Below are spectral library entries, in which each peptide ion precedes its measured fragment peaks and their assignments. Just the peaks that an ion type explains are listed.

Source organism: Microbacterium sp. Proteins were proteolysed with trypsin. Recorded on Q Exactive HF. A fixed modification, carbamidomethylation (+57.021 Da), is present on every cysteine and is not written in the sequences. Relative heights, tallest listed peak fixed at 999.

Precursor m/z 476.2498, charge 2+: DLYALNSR
86.097	268	Imm-L/I
136.076	790	Imm-Y
175.119	179	y1
201.123	999	a2
207.114	68	int YA-CO
229.119	211	b2
235.109	86	int YA
376.191	93	y3
489.278	296	y4
560.316	502	y5
723.378	559	y6
How sure: firm, 99%

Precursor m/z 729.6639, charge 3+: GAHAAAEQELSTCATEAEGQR
258.110	359	int EQ
360.199	979	y3
560.280	559	y5
608.273	355	b7
689.323	470	y6
736.344	442	b8
790.376	939	y7
861.401	868	y8
865.380	999	b9
978.462	486	b10
1021.426	994	y9
1209.508	524	y11
How sure: firm, 99%

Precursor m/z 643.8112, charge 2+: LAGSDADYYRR
157.133	929	a2
175.119	999	y1
185.129	782	b2
329.177	285	b4
422.210	640	y6^2
444.208	204	b5
551.748	199	y9^2
657.347	686	y4
1085.462	722	y9-NH3
1156.505	195	y10-NH3
How sure: firm, 99%

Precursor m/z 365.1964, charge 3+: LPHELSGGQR
86.097	999	Imm-L/I
110.072	377	Imm-H
175.119	226	y1
235.119	482	int PH
417.220	389	y4
442.218	111	y8^2
504.253	278	y5
617.339	131	y6
746.377	302	y7
How sure: firm, 99%